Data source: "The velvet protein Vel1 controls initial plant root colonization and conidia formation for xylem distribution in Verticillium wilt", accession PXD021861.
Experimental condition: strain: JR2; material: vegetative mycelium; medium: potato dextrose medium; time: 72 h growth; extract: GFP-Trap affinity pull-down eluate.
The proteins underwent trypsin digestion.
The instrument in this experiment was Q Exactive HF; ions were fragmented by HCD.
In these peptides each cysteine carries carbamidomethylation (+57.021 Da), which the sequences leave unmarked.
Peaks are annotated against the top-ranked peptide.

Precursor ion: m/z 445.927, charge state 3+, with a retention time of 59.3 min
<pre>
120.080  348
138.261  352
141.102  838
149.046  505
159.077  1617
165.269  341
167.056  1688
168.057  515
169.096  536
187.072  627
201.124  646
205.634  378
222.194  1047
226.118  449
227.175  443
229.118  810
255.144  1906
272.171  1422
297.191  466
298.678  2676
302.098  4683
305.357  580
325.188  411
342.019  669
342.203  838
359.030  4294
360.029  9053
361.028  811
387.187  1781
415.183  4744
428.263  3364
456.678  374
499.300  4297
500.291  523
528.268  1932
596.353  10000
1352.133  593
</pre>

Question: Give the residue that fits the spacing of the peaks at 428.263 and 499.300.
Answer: The difference is 71.037, which corresponds to alanine (A), residue mass 71.037.

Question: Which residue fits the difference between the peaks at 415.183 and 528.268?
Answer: The gap amounts to 113.085; the matching residue is leucine or isoleucine (L/I) at residue mass 113.084.

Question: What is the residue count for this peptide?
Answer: A total of 13 residues.

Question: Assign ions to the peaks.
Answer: int. PA-CO = 141.102 | a2 = 159.077 | int. PA = 169.096 | b2 = 187.072 | int. DI-CO = 201.124 | int. PAG = 226.118 | int. II = 227.175 | int. DI = 229.118 | y2-NH3 = 255.144 | y2 = 272.171 | y6++ = 298.678 | b3 = 302.098 | int. PAGV = 325.188 | int. DII = 342.203 | a4 = 387.187 | b4 = 415.183 | y4 = 428.263 | y5 = 499.300 | b5 = 528.268 | y6 = 596.353

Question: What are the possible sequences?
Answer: {"DADIIVIPAGVPR": 0.99}

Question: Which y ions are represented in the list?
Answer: y2, y4, y5 and y6.

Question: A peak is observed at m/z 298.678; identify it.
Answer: m/z: 298.678 | Ion: y6++ | Description: the last 6 residues (PAGVPR), charge 2+

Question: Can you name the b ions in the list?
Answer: b2, b3, b4 and b5.